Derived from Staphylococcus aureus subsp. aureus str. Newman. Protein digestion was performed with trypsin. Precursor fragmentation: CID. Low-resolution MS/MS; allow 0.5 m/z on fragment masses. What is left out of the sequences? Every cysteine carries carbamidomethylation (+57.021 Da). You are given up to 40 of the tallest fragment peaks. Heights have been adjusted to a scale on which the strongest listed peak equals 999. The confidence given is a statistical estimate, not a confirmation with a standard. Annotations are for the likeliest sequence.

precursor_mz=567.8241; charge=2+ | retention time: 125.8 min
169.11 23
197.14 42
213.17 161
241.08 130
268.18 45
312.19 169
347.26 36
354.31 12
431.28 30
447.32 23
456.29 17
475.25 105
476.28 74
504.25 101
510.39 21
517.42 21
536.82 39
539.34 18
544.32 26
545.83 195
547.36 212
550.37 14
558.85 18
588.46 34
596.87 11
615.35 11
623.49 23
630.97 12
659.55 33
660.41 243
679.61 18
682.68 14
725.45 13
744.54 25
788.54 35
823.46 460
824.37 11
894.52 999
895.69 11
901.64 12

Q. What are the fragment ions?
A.
347.26	y3+ +ISK
476.28	y4+ +E
823.46	y7+ +FSL
312.19	b3+ +LTP
788.54	b7+
197.14	b2-H2O+
431.28	a4+
824.37	y7+ isotope

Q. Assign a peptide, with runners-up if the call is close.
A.
1) LTPFSLEISK | 95%

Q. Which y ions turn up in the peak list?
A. y3, y4 and y7.

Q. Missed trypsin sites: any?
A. The peptide contains none.

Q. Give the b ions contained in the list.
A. b3 and b7.

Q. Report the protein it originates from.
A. Uncharacterized protein (BN1321_480004, Q6I7E4), residues 583 to 592; number of other genes with the same peptide: 4.